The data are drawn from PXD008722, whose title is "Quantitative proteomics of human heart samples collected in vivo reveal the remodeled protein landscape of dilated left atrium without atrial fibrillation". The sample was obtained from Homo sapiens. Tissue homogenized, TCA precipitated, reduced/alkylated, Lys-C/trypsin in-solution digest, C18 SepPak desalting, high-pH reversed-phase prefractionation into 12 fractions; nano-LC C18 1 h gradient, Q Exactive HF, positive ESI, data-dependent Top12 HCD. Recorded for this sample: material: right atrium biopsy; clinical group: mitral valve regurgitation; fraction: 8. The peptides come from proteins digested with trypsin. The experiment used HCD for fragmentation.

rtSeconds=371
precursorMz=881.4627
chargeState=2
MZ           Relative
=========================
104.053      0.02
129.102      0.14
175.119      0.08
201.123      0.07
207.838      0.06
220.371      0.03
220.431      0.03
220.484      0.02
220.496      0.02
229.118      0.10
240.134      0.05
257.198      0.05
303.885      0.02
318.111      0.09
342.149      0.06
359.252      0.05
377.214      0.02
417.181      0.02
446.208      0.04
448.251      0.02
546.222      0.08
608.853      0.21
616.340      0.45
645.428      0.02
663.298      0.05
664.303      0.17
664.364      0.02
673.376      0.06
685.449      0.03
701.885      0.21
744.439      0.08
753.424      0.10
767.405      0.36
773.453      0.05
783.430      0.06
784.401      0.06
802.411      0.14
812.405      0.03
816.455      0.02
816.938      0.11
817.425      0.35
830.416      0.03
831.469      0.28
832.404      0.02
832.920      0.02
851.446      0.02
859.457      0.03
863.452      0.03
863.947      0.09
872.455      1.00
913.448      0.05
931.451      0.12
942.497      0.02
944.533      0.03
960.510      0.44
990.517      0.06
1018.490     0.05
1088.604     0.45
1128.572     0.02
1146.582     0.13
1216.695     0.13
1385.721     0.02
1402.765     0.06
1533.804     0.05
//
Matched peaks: 104.053 = Imm-M, 175.119 = y1, 201.123 = a2, 229.118 = b2, 240.134 = internal PAA, 257.198 = internal KK, 318.111 = internal MGE, 342.149 = b3-H2O, 377.214 = y3, 417.181 = b4, 446.208 = internal MGEK, 448.251 = y4, 546.222 = b5, 608.853 = y11^2, 616.340 = y6, 664.364 = y12-H2O^2, 673.376 = y12^2, 701.885 = y13^2, 744.439 = y7, 767.405 = y14^2, 784.401 = b7-H2O, 802.411 = b7, 816.938 = y15^2, 831.469 = y8, 872.455 = parent-H2O^2, 913.448 = b8-H2O, 931.451 = b8, 942.497 = y9-H2O, 960.510 = y9, 1018.490 = b9, 1088.604 = y10, 1128.572 = b10-H2O, 1146.582 = b10, 1216.695 = y11, 1385.721 = b13, 1402.765 = y13, 1533.804 = y14
Match: EVMGEKKESKPAATTR
ID confidence: 0.99
Monoisotopic mass: 1760.9091 Da | Backbone bonds with an ion: 13 of 15 | Protein match: Mitochondrial inner membrane m-AAA protease component AFG3L2 (AFG3L2, Q9Y4W6) | Residues: 91-106 | Observed mass: 1760.911 Da | Order not fixed by the main ion series: P11-A12